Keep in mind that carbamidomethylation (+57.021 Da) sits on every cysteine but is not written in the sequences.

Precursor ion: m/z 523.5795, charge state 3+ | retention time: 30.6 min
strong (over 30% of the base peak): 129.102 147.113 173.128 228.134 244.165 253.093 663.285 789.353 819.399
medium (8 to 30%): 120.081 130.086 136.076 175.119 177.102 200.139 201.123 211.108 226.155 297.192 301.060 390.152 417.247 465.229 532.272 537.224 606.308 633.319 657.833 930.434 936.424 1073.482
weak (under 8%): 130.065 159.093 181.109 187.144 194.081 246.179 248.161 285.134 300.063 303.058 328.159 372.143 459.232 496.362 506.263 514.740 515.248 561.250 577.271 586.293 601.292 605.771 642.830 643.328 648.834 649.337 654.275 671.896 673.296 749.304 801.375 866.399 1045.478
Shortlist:
1. GFSREPDFHHDPK, probability 0.99
Mods: none
Elemental formula: C70H97N21O21
Calculated monoisotopic mass: 1567.7168 Da
Mass error: -0.1 ppm
Bonds covered: 8 of 12
Cleavage: one end was not made by the enzyme
Peak labels: y(2) (244.165); y(1)-H2O (129.102); b(11)++ (663.285); y(1) (147.113); b(7) (789.353); y(5) (633.319); b(9) (1073.482); imm F (120.081); y(2)-H2O (226.155); y(1)-NH3 (130.086); int DFHH (537.224); b(8) (936.424); a(2) (177.102); int HHD (390.152); a(9) (1045.478); b(11)-H2O++ (654.275); b(10)++ (605.771); b(5) (577.271); int PDFHHD (749.304); y(9)++ (561.250)

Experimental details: Sample origin: Dicentrarchus labrax. Conditions of this sample: material: blood serum. Enzyme: trypsin. Instrument | Orbitrap Exploris 480.